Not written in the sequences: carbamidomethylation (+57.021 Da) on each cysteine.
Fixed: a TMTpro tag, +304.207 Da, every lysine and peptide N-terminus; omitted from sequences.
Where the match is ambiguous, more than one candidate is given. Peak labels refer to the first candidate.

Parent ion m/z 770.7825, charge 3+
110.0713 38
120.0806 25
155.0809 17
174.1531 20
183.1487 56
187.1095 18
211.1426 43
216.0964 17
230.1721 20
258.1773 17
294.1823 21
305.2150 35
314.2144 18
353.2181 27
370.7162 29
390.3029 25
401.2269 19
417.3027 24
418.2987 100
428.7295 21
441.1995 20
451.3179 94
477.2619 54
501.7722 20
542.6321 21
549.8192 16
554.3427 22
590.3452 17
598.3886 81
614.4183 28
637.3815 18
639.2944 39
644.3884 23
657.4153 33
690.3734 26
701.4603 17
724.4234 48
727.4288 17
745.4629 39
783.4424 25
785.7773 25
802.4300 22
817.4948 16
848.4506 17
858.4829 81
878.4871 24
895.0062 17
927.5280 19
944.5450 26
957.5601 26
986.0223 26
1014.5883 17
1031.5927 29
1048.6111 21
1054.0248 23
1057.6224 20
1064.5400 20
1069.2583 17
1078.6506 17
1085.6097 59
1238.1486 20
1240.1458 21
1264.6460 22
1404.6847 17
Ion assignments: 451.3179 (y(1)); 598.3886 (y(2)); 745.4629 (y(3)); 944.5450 (y(5)); 418.2987 (b(1)); 614.4183 (b(3)); 858.4829 (b(5)); 957.5601 (b(6)); 1085.6097 (b(7)); 927.5280 (y(5)-17); 390.3029 (a(1)); 1057.6224 (a(7)); 441.1995 (int PVED); 120.0806 (imm F); 305.2150 (whole tag)
Peptide: LPVEDVQPLAQAFFK (confidence 0.99)
Elemental formula: C97[13C]14H174N20[15N]4O28
Share of listed intensity explained: 37%
Bonds covered: 9 of 14
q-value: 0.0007
Taxon: Homo sapiens
Residues whose order the peaks leave open: P2-V3, E4-D5, P8-A10, Q11-A12

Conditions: The sample was obtained from Homo sapiens. Conditions of this sample: run type: fraction series; material: spinal cord tissue; extract: high-pH reversed-phase peptide fraction; fraction: 23. Enzyme used for proteolysis: trypsin. Spectra from Orbitrap Astral, fragmentation method HCD.